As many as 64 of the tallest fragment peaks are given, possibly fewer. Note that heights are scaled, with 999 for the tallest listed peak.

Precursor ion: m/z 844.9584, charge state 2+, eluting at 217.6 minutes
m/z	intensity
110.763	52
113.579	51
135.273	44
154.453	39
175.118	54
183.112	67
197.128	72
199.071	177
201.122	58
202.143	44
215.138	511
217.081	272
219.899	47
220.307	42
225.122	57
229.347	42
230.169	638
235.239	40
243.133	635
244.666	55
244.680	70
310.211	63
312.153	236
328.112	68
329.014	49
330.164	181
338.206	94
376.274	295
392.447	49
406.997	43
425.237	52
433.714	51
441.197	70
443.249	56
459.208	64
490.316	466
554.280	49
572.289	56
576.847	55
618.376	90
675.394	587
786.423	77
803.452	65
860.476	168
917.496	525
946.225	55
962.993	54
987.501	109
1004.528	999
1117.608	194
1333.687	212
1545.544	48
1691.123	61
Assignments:
- 376.274: y_1
- 490.316: y_2
- 618.376: y_3
- 675.394: y_4
- 803.452: y_5
- 860.476: y_6
- 917.496: y_7
- 1004.528: y_8
- 1117.608: y_9
- 1333.687: y_11
- 243.133: b_2
- 443.249: b_4
- 572.289: b_5
- 786.423: y_5-NH3
- 987.501: y_8-NH3
- 225.122: b_2-H2O
- 338.206: b_3-H2O
- 425.237: b_4-H2O
- 554.280: b_5-H2O
- 215.138: a_2
- 183.112: int IS-H2O
- 199.071: int SE-H2O
- 201.122: int IS
- 217.081: int SE
- 312.153: int ISE-H2O
- 330.164: int ISE
- 230.169: whole tag
Top candidate: ELISEISGGQGQNK[+229.1629], probability 99%
Molecular formula: C68[13C]4H122N19[15N]O26; Monoisotopic mass: 1687.8944 Da; Error: +4.7 ppm; Bond coverage: 12 of 13; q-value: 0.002; Order taken from the database: E1-L2

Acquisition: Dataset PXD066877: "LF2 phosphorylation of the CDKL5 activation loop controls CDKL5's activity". The sample under study is from Chlamydomonas reinhardtii. Recorded for this sample: method: TMT 6-plex, Q Exactive Plus. The digesting enzyme was trypsin. Fragment ions were generated by HCD.